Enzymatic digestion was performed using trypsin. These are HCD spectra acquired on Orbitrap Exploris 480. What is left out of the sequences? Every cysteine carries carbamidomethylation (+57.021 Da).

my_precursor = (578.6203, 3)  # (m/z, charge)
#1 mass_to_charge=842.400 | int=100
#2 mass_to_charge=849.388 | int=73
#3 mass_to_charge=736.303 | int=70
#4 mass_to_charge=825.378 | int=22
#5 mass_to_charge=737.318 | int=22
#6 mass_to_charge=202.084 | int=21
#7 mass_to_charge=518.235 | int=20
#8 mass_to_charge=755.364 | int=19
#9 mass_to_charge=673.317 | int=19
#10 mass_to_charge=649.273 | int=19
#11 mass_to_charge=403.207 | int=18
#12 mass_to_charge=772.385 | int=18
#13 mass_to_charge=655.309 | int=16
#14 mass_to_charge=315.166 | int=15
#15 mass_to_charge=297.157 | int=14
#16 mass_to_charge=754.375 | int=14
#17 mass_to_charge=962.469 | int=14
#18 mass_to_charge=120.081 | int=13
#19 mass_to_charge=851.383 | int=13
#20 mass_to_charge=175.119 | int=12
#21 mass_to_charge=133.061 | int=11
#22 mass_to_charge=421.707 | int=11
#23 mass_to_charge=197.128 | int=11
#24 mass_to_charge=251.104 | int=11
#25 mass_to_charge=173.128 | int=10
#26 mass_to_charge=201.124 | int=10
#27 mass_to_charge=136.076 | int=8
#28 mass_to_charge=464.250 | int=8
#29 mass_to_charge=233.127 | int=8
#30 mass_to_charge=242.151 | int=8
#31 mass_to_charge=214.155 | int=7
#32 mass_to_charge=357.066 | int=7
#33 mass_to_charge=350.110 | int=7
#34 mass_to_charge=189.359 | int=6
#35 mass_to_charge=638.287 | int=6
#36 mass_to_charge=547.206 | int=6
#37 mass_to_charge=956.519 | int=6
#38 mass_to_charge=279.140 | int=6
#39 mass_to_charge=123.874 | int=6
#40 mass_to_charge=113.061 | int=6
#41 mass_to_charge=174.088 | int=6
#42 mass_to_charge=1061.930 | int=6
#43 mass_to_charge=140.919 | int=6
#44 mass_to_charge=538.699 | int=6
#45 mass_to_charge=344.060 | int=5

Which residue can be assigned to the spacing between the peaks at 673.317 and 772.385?
The gap comes to 99.068. The residue that fits is valine (V), residue mass 99.068.

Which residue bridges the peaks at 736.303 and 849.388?
The two peaks differ by 113.085; this matches leucine or isoleucine (L/I), residue mass 113.084.

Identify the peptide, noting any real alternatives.
QISETNVILSMDNNR (confidence 0.99)

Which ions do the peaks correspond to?
m/z 175.119: y1
m/z 403.207: y3
m/z 518.235: y4
m/z 649.273: y5
m/z 736.303: y6
m/z 849.388: y7
m/z 962.469: y8
m/z 242.151: b2
m/z 673.317: b6
m/z 772.385: b7
m/z 251.104: y4-NH3++
m/z 655.309: b6-H2O
m/z 754.375: b7-H2O
m/z 755.364: b7-NH3
m/z 214.155: a2
m/z 173.128: int IS-CO
m/z 201.124: int IS
m/z 297.157: int TNV-H2O
m/z 315.166: int TNV

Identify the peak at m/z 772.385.
The ion b7 accounts for m/z 772.385: the first 7 residues (QISETNV), charge 1+.

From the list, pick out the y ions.
y1, y3, y4, y5, y6, y7 and y8.

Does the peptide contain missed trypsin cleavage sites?
No site was missed.